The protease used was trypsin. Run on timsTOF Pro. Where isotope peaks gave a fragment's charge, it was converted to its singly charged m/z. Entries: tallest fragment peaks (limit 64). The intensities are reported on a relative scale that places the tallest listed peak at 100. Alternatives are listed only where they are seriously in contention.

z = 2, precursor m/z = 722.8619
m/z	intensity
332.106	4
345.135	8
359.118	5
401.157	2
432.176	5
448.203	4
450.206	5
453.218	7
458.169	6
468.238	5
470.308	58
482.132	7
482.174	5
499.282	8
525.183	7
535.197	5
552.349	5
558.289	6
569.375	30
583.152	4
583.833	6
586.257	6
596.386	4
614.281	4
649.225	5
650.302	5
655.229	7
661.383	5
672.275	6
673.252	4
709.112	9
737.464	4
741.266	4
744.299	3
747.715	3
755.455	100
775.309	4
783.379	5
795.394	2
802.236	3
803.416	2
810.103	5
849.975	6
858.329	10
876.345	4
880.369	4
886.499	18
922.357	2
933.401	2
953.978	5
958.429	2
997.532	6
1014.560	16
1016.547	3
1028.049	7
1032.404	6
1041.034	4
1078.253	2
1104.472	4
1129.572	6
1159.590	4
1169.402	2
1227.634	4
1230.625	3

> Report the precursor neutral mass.
Using (m/z − 1.00728) × 2, the mass is 1443.709 Da.

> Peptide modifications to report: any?
Modifications to report: none.

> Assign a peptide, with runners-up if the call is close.
DVTDQMWVPVVR (confidence 0.99)

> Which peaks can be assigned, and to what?
470.308: y(4); 552.349: y(5)-NH3; 569.375: y(5); 672.275: b(6)-H2O; 673.252: b(6)-NH3; 755.455: y(6); 858.329: b(7)-H2O; 876.345: b(7); 886.499: y(7); 997.532: y(8)-NH3; 1014.560: y(8); 1129.572: y(9); 1230.625: y(10)

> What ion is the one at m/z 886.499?
The annotation at m/z 886.499 is y(7), which stands for the last 7 residues (MWVPVVR), charge 1+.